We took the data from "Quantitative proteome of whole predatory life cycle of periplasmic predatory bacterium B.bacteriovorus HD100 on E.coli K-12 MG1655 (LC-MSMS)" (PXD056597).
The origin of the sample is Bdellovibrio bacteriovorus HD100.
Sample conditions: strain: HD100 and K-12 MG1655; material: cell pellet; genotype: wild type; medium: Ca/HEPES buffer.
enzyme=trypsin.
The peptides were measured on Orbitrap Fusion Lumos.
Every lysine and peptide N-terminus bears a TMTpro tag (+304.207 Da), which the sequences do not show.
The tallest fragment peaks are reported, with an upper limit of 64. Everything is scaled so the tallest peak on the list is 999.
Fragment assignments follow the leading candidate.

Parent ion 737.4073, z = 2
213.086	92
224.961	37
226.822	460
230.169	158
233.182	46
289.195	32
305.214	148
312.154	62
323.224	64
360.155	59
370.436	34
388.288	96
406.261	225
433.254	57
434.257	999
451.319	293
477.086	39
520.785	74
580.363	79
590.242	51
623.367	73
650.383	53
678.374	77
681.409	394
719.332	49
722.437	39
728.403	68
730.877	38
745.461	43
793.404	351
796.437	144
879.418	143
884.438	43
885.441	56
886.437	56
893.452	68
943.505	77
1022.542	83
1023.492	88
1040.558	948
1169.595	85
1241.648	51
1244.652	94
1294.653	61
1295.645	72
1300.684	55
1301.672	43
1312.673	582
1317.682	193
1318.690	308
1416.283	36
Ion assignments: 434.257 b1+, 1040.558 y6+, 681.409 y3+, 793.404 b4+, 451.319 y1+, 406.261 a1+, 305.214 intact tag, 796.437 y4+, 1023.492 b6+, 1022.542 y6-H2O+, 580.363 y2+, 943.505 y5+, 678.374 b3+, 520.785 y6++, 728.403 p-H2O++, 360.155 internal-PFD, 650.383 a3+, 590.242 internal-PFDTE
Hits:
1. EPFDTEK (confidence 0.99)
Mods: only the fixed ones | Molecular formula: C54[13C]14H106N10[15N]4O21 | Precursor mass error: -0.5 ppm | Species: Bdellovibrio bacteriovorus